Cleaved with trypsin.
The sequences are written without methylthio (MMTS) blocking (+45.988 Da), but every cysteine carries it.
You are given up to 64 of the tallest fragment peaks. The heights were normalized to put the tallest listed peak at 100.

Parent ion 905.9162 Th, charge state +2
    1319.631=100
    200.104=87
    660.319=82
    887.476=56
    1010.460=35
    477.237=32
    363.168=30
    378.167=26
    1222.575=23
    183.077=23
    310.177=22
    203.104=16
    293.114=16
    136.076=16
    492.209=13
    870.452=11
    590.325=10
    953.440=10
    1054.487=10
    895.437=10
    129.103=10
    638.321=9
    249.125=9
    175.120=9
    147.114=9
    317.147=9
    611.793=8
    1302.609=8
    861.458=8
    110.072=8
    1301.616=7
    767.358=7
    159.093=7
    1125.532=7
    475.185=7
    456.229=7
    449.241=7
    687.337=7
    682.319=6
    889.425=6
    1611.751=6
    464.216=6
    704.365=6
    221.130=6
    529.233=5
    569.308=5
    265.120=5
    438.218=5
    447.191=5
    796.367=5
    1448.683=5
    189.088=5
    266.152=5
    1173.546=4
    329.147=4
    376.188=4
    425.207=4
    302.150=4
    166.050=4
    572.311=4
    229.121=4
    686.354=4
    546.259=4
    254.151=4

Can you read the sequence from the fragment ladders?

Precursor (2+) at m/z 905.9162: neutral mass 1809.818 Da.

y series, C-terminal end first, starting from the mass of water plus a proton (19.018):
y1 147.114: +128.096 = K
y2 310.177: +163.063 = Y
y3 425.207: +115.030 = D
y5 638.321: +213.114 = a mass that would fit G + R, or N + V
y6 767.358: +129.037 = E
y7 953.440: +186.082 = W
y8 1054.487: +101.047 = T
y9 1125.532: +71.045 = A
y10 1222.575: +97.043 = P
y11 1319.631: +97.056 = P
y12 1448.683: +129.052 = E
y13 1611.751: +163.068 = Y
Beyond the last y ion, up to the whole peptide (MH+): 199.07 = unidentified residues

Stepping through the b ions from the N-terminus, beginning from a proton (1.007):
b2 200.104: +199.097 = a mass that would fit A + Q
b3 363.168: +163.064 = Y
b4 492.209: +129.041 = E

Partial sequence: [gap 199.097]YEPPATWE[gap 213.114]DYK.

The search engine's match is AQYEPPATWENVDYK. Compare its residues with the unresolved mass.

199.097 = AQ (calculated 199.096)
213.114 = NV (calculated 213.111)
Peptide mass: 1809.821 Da (calculated).

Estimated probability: 0.99
Peak assignments: {"y1": 147.114, "y2": 310.177, "y3": 425.207, "y5": 638.321, "y6": 767.358, "y7": 953.440, "y8": 1054.487, "y9": 1125.532, "y10": 1222.575, "y10^2+": 611.793, "y11": 1319.631, "y11^2+": 660.319, "y12": 1448.683, "y13": 1611.751, "b2": 200.104, "b3": 363.168, "b4": 492.209, "y1-18": 129.103, "y11-18": 1301.616, "y11-17": 1302.609, "b2-17": 183.077, "b4-17": 475.185, "a4": 464.216, "int. YE-28": 265.120, "int. PPA": 266.152, "int. YE": 293.114, "int. NVD": 329.147, "int. VDY": 378.167, "int. PATW": 456.229, "int. PPATWE": 682.319, "imm Y": 136.076, "imm W": 159.093}